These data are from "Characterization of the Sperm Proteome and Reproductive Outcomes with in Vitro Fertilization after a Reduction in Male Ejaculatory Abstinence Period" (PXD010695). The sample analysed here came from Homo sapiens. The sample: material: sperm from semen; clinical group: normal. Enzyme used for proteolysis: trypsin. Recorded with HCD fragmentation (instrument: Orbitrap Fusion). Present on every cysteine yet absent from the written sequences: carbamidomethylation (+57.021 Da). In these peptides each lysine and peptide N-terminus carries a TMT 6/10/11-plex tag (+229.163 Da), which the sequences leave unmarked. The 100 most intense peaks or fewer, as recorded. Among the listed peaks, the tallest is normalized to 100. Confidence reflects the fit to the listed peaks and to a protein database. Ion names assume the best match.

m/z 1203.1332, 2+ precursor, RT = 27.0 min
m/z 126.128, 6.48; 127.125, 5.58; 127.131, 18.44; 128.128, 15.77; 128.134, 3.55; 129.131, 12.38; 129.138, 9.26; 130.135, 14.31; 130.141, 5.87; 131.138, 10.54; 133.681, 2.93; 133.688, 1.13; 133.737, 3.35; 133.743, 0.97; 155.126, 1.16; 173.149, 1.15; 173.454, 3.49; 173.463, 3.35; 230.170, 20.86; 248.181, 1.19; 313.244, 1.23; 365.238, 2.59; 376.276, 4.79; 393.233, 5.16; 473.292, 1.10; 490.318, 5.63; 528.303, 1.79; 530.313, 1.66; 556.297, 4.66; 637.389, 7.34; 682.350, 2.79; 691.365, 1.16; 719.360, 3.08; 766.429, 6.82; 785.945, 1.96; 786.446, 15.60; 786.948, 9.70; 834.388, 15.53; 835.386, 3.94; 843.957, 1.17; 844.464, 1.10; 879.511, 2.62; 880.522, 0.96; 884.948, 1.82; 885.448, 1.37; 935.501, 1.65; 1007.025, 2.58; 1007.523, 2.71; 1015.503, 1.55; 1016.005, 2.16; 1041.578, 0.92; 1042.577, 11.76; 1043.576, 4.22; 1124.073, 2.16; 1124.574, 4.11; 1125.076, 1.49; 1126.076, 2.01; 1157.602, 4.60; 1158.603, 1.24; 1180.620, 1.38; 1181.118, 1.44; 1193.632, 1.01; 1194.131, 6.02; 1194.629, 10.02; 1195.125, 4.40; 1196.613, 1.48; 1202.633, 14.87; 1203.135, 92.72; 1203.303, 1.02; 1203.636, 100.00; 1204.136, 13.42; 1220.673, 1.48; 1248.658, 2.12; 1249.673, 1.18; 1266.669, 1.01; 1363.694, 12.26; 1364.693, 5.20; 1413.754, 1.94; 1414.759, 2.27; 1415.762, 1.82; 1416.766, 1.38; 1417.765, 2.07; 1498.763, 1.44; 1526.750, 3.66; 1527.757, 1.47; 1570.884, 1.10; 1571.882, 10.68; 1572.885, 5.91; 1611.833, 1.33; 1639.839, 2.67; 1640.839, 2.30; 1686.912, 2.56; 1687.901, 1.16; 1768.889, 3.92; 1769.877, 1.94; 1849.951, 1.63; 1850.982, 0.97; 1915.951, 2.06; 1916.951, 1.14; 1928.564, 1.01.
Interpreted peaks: y1 +K (376.276), y2 +N (490.318), y3 +F (637.389), y4 +E (766.429), y5 +I (879.511), y6 +Y (1042.577), y7 +D (1157.602), y9 +GK (1571.882), y9²⁺ (786.446), y10 +D (1686.912), y10²⁺ (843.957), y12²⁺ +YY (1007.025), b1 +Y (393.233), b2 +Y (556.297), b3 +Y (719.360), b4 +D (834.388), b6 +GK (1248.658), b7 +D (1363.694), b7²⁺ (682.350), b8 +Y (1526.750), b9 +I (1639.839), b10 +E (1768.889), b10²⁺ (884.948), b11 +F (1915.951), b12²⁺ +N (1015.503), y2-NH3 (473.292), a1 (365.238), a2 (528.303), a3 (691.365), a6 (1220.673), a8 (1498.763), prec-H2O²⁺ (1194.131), prec-NH3²⁺ (1194.629), prec²⁺ (1203.135), internal DGK (530.313), tag ion (230.170), reporter ion (126.128), reporter ion (127.125), reporter ion (127.131), reporter ion (128.128), reporter ion (128.134), reporter ion (129.131), reporter ion (129.138), reporter ion (130.135), reporter ion (130.141), reporter ion (131.138), y9²⁺+i (786.948), b4+i (835.386), y10²⁺+i (844.464), y5+i (880.522), b10²⁺+i (885.448), y12²⁺+i (1007.523), b12²⁺+i (1016.005), y6+i (1043.576), y7+i (1158.603), prec-NH3²⁺+i (1195.125), prec²⁺+i (1203.636), prec²⁺+2i (1204.136), b7+i (1364.693), b8+i (1527.757), y9+i (1572.885), b9+i (1640.839), y10+i (1687.901), b11+i (1916.951)
Peptide: YYYDGKDYIEFNK
Estimated confidence: firm
Alternative assignments: nothing close
Modifications: only the fixed ones; Formula: C106[13C]12H168N19[15N]3O31; Calculated monoisotopic mass: 2404.2559 Da; Share of listed intensity explained: 88%; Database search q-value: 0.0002; Protein match: Zinc-alpha-2-glycoprotein (AZGP1, P25311); Location: 137-149; Organism: Homo sapiens